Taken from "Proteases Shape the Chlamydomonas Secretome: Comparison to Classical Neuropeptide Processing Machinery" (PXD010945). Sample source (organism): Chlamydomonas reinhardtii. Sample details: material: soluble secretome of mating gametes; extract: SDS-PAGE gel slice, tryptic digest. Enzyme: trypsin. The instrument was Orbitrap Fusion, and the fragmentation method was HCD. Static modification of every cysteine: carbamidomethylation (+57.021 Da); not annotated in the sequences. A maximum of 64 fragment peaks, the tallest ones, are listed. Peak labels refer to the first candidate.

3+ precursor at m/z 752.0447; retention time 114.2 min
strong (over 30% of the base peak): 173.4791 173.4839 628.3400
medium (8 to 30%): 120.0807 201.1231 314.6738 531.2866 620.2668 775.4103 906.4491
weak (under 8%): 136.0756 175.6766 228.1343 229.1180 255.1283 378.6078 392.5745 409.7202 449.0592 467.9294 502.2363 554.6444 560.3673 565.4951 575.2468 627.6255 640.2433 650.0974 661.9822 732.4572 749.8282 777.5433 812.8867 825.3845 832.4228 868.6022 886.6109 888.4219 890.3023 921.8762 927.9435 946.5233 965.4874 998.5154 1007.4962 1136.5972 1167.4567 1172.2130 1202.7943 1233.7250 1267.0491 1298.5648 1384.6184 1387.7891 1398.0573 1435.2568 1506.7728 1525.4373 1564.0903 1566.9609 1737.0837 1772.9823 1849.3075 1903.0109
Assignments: y5+ 531.2866 | y6+ +P 628.3400 | y6++ 314.6738 | y7+ +F 775.4103 | y8+ +M 906.4491 | y9+ +T 1007.4962 | b2+ +DL 229.1180 | b5+ +YNN 620.2668 | b7+ +IV 832.4228 | a2+ 201.1231 | immonium F 120.0807 | immonium Y 136.0756
Likeliest peptide: DLYNNIVLSGGTTMFPGIADR, 90%
Modifications: none; Precursor error: +1.0 ppm; Bond coverage: 8 of 20; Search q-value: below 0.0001; Observed mass: 2253.112 Da; Residues the ladder does not order: D1-L2, Y3-N5, I6-V7, L8-T12, G17-R21